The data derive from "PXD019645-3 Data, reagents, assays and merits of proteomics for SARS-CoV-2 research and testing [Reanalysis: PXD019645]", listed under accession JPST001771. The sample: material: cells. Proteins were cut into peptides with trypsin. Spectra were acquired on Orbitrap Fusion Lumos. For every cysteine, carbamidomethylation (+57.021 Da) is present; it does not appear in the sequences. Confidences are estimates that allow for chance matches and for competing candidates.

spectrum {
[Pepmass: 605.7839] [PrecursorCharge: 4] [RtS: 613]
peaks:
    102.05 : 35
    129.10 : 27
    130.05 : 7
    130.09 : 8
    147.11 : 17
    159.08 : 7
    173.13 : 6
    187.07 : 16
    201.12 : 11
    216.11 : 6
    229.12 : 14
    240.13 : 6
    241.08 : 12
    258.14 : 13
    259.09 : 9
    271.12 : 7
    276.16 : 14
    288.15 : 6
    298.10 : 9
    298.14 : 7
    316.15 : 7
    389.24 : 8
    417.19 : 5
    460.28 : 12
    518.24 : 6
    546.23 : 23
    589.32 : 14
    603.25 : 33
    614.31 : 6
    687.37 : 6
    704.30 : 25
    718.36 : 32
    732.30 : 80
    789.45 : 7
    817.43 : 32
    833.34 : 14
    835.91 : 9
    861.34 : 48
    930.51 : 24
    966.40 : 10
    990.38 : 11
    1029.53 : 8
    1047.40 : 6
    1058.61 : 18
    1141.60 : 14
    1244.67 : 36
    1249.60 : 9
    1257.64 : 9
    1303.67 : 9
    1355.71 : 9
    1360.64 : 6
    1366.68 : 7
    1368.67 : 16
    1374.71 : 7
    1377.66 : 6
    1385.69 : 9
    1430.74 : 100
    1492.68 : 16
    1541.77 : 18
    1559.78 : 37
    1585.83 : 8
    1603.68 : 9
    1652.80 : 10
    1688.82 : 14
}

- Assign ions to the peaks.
  147.11 -> y1+ +K | 276.16 -> y2+ +E | 389.24 -> y3+ +L | 460.28 -> y4+ +A | 589.32 -> y5+ +E | 718.36 -> y6+ +E | 817.43 -> y7+ +V | 930.51 -> y8+ +L | 1058.61 -> y9+ +K | 1244.67 -> y11+ +GE | 1430.74 -> y13+ +GE | 1559.78 -> y14+ +E | 1688.82 -> y15+ +E | 288.15 -> b2+ +MR | 417.19 -> b3+ +E | 546.23 -> b4+ +E | 603.25 -> b5+ +G | 732.30 -> b6+ +E | 861.34 -> b7+ +E | 990.38 -> b8+ +E | 1047.40 -> b9+ +G | 1603.68 -> b14+ | 129.10 -> y1-H2O+ | 130.09 -> y1-NH3+ | 258.14 -> y2-H2O+ | 1355.71 -> y12-H2O+ | 1541.77 -> y14-H2O+ | 835.91 -> y15-H2O++ | 271.12 -> b2-NH3+ | 518.24 -> a4+ | 704.30 -> a6+ | 833.34 -> a7+ | 159.08 -> EG-CO internal | 187.07 -> EG internal | 201.12 -> VE-CO internal | 229.12 -> VE internal | 241.08 -> EE-H2O internal | 259.09 -> EE internal | 102.05 -> imm E

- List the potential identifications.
  MREEGEEEGEGEKLVEEALEK
Conf.: secure, 99%

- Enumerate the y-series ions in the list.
  y1, y2, y3, y4, y5, y6, y7, y8, y9, y11, y13, y14 and y15.

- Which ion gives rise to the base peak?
  The ion at m/z 1430.74 is y13+, corresponding to the last 13 residues (GEGEKLVEEALEK), charge 1+.